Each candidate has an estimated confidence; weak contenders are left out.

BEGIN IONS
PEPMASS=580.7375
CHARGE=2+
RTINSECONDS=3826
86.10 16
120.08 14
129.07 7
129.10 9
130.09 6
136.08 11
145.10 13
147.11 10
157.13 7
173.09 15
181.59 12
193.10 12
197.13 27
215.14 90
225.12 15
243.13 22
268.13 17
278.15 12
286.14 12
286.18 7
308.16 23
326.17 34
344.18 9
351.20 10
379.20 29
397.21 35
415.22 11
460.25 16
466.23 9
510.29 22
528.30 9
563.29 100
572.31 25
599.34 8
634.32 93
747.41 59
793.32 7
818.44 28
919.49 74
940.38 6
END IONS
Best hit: GYFDEEMNR
Confidence in the match: 0.90
Chemical formula: C49H69N13O18S
Error: +0.0 ppm
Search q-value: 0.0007
Order not shown by the fragments: G1-Y2, D4-R9
Matched peaks: y6 (793.32); y7 (940.38); a2 (193.10); F immonium (120.08); Y immonium (136.08)
Looks chimeric with: EITALAPSTMK (2+), giving y1 (147.11); b2 (243.13); y2 (278.15); b3 (344.18); y3 (379.20); b4 (415.22); y4 (466.23); b5 (528.30); y5 (563.29); b6 (599.34); y6 (634.32); y7 (747.41); y8 (818.44); y9 (919.49)

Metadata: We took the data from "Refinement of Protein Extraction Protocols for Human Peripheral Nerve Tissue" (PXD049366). The sample was obtained from Homo sapiens. Sample details: material: sural nerve tissue, fresh frozen; extract: RIPA buffer then 8 M urea, Bullet Blender; dose: 10000 µg tissue. Digestion enzyme: trypsin. How were the spectra acquired? On Orbitrap Eclipse, using HCD.